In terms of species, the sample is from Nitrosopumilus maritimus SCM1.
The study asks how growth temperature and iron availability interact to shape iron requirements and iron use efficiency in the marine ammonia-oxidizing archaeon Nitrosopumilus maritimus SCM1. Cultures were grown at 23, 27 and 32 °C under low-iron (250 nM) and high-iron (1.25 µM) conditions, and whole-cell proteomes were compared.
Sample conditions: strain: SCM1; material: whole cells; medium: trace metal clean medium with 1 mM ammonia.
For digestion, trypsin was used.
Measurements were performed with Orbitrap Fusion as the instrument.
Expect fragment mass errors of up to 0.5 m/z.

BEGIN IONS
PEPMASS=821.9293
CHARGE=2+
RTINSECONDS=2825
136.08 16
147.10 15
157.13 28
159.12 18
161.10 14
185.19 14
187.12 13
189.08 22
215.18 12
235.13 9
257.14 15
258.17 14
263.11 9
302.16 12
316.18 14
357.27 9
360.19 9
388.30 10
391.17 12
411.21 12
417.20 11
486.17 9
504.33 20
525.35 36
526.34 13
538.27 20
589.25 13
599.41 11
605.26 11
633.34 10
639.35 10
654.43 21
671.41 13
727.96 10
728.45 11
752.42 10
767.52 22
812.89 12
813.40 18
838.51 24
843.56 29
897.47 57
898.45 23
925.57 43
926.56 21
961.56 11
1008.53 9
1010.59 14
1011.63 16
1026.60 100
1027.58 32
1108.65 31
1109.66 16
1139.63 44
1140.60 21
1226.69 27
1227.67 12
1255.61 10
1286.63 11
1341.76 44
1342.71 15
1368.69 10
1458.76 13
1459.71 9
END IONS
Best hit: GMIDSLTSALEHIQK - very high, 99%
Mods: none | Molecular formula: C70H119N19O24S | Monoisotopic mass: 1641.8396 Da | Precursor mass error: +2.7 ppm | Share of listed intensity explained: 58% | Backbone bonds with an ion: 13 of 14 | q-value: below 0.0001 | Source protein: Chemotaxis protein (Nmar_0445, A9A5E2) | Location: 68-82 | Neutral mass: 1641.844 Da
Peak identities: 147.10 = y1+, 161.10 = a2+, 189.08 = b2+, 257.14 = y2-H2O+, 302.16 = b3+, 388.30 = y3+, 417.20 = b4+, 486.17 = b5-H2O+, 504.33 = b5+, 525.35 = y4+, 526.34 = y4+ M+1, 589.25 = a6+, 599.41 = b6-H2O+, 654.43 = y5+, 671.41 = y12++, 727.96 = y13++, 767.52 = y6+, 812.89 = prec-H2O++, 838.51 = y7+, 925.57 = y8+, 926.56 = y8+ M+1, 961.56 = a10+, 1026.60 = y9+, 1027.58 = y9+ M+1, 1139.63 = y10+, 1140.60 = y10+ M+1, 1226.69 = y11+, 1227.67 = y11+ M+1, 1255.61 = b12+, 1341.76 = y12+, 1342.71 = y12+ M+1, 1368.69 = b13+